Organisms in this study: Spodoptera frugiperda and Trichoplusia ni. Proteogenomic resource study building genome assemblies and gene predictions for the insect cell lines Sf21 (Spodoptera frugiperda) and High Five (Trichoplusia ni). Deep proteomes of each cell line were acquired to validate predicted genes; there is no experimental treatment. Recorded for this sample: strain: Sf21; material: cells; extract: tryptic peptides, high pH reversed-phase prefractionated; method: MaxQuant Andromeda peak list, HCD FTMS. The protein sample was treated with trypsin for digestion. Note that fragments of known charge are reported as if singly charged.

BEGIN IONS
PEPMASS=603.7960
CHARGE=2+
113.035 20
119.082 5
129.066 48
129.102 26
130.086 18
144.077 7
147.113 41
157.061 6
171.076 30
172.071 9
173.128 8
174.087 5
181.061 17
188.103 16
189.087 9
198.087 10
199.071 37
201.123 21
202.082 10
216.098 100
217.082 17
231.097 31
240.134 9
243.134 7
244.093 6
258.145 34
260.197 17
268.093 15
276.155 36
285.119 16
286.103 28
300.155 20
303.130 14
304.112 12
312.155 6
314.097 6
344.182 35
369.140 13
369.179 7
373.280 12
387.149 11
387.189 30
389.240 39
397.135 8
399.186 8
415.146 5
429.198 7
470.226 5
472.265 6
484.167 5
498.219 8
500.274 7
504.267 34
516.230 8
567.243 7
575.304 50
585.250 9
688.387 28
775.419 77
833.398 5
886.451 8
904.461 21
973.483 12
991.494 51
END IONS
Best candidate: TNSESLADIEK
ID confidence: near certain, 99%
Next best: none
Modifications: none; Chemical formula: C49H83N13O22; Mass error: -0.1 ppm; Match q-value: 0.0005; Neutral mass: 1205.577 Da
Peak labels:
y1-H2O+	129.10
y1-NH3+	130.09
y1+	147.11
internal-SL-CO	173.13
internal-NS-CO	174.09
a2+	188.10
internal-SE-CO	189.09
b2-H2O+	198.09
b2-NH3+	199.07
internal-SL	201.12
internal-NS	202.08
b2+	216.10
internal-SE	217.08
internal-IE	243.13
y2-H2O+	258.15
y2+	276.16
b3-H2O+	285.12
b3-NH3+	286.10
internal-LAD	300.16
b3+	303.13
internal-SES	304.11
internal-SLAD	387.19
y3+	389.24
b4-NH3+	415.15
internal-ADIE	429.20
y4+	504.27
y5+	575.30
y6+	688.39
y7+	775.42
y8-H2O+	886.45
y8+	904.46
y9-H2O+	973.48
y9+	991.49